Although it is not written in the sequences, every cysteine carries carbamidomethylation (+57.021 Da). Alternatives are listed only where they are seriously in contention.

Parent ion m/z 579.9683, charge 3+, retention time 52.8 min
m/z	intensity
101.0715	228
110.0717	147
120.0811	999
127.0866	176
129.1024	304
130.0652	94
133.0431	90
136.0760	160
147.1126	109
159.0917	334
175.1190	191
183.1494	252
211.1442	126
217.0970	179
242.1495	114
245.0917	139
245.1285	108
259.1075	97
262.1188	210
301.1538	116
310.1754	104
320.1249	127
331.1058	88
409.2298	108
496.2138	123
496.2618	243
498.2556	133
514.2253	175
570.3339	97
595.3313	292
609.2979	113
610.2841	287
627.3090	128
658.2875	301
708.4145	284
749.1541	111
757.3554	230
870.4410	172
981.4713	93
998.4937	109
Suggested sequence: QAEANLLQLVCSTYK
Match probability: 99%
Elemental formula: C75H124N20O25S
Calculated monoisotopic mass: 1736.8767 Da
Error: +3.6 ppm
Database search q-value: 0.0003
Observed mass: 1736.883 Da
Assignments:
101.0715	228	a1
110.0717	147	?
120.0811	999	?
127.0866	176	?
129.1024	304	y1-H2O
130.0652	94	?
133.0431	90	imm(C(cam))
136.0760	160	imm(Y)
147.1126	109	y1
159.0917	334	?
175.1190	191	?
183.1494	252	?
211.1442	126	?
217.0970	179	?
242.1495	114	?
245.0917	139	?
245.1285	108	?
259.1075	97	?
262.1188	210	?
301.1538	116	a3
310.1754	104	y2
320.1249	127	?
331.1058	88	?
409.2298	108	?
496.2138	123	b5-H2O
496.2618	243	?
498.2556	133	y4
514.2253	175	b5
570.3339	97	?
595.3313	292	?
609.2979	113	b6-H2O
610.2841	287	b6-NH3
627.3090	128	b6
658.2875	301	y5
708.4145	284	?
749.1541	111	?
757.3554	230	y6
870.4410	172	y7
981.4713	93	y8-NH3
998.4937	109	y8

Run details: The biological source of the sample is Macrostomum lignano. Conditions of this sample: strain: DV1. The proteins had been digested by trypsin. How were the spectra acquired? On Q Exactive, using HCD.